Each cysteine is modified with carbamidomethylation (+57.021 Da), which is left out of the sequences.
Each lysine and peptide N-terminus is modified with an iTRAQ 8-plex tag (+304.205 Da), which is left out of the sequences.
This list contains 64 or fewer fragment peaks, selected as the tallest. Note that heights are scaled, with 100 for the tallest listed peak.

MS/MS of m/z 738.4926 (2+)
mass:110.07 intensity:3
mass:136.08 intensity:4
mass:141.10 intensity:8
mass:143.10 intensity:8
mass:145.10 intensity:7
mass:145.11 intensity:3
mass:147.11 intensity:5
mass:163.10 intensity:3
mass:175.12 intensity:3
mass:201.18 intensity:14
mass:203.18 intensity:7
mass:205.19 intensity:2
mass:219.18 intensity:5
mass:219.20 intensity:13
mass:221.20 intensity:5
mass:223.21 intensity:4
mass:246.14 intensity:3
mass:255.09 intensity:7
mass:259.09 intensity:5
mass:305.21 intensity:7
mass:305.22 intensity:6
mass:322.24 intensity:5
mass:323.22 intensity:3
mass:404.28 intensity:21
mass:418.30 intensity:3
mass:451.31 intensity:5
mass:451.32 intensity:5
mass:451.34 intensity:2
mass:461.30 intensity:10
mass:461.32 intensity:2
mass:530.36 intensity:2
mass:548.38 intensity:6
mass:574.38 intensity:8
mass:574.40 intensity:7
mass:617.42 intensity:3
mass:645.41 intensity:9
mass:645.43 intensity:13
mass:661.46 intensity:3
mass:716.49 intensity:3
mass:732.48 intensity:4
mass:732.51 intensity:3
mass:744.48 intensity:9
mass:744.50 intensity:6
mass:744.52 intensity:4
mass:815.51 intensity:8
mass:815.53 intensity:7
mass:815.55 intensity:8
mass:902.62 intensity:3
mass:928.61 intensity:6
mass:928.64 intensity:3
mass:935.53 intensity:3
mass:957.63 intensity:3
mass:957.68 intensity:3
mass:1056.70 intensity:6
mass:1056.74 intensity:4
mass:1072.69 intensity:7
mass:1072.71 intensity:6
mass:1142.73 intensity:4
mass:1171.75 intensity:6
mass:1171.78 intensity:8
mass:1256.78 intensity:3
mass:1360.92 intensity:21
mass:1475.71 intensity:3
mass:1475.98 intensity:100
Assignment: VGLAVALKP - very high
PTMs: only the fixed ones
Intensity explained: 47%
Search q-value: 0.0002
From protein: Mitochondrial outer membrane protein porin (Ahy_A03g010952, A0A445DP69)
Taxon: Arachis hypogaea
Assignments:
  548.38 y2 +KP
  661.46 y3 +L
  732.48 y4 +A
  1072.71 y8
  404.28 b1 +V
  461.30 b2 +G
  574.38 b3 +L
  645.43 b4 +A
  744.50 b5 +V
  815.53 b6 +A
  928.61 b7 +L
  1360.92 b8 +K
  530.36 y2-18
  617.42 a4
  716.49 a5
  1475.98 parent

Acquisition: Sample organism: Arachis hypogaea. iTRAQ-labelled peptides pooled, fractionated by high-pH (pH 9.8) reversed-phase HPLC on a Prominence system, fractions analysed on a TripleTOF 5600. Sample details: run type: fraction series; material: shell; extract: high-pH reversed-phase peptide fraction; itraq channels: mixed treatment conditions. The digesting enzyme was trypsin. Instrument | TripleTOF 5600.